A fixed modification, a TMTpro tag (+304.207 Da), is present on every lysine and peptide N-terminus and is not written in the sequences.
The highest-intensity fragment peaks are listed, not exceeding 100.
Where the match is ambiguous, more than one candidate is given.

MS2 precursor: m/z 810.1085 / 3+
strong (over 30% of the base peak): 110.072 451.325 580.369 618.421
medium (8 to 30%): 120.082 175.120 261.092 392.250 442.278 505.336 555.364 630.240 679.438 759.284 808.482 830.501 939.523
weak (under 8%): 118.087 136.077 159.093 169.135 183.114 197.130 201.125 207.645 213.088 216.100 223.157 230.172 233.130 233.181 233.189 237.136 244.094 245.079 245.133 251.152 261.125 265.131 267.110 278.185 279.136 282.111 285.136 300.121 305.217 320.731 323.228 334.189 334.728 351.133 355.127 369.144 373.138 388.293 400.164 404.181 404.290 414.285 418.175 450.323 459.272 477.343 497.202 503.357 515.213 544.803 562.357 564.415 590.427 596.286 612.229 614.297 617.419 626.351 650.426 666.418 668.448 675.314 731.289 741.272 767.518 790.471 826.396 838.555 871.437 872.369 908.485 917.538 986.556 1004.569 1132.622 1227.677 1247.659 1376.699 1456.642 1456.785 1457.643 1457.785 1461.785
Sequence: SLLPN[Deamidated]SSQDELMEVEK, 0.95
Precursor mass error: +13.9 ppm
Share of listed intensity explained: 55%
Bond coverage: 14 of 15
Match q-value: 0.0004
Protein match: Serine/arginine repetitive matrix protein 2 (Srrm2, Q8BTI8)
Precursor neutral mass: 2427.304 Da
Fragment assignments: b3 = 618.421, y2 = 580.369, y1 = 451.325, b2 = 505.336, internal PN[Deamidated]SSQD = 630.240, y3 = 679.438, y4 = 808.482, b5 = 830.501, y5 = 939.523, b1 = 392.250, internal ME = 261.092, whole tag = 305.217, y2-H2O = 562.357, a3 = 590.427, b6 = 917.538, b10 = 1376.699, internal PN[Deamidated] = 213.088, b7 = 1004.569, internal DE = 245.079, internal PN[Deamidated]SSQ = 515.213, internal PN[Deamidated]S = 300.121, b7-H2O = 986.556, internal QDE = 373.138, b9 = 1247.659, internal QD = 244.094, a2 = 477.343, y4-H2O = 790.471, internal SQ = 216.100, b8 = 1132.622, internal LM = 245.133, internal PN[Deamidated]S-H2O = 282.111, internal QDE-H2O = 355.127

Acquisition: Taxon: Mus musculus. Protein cleavage by trypsin. Instrument used: Q Exactive HF-X. Fragmentation used: HCD.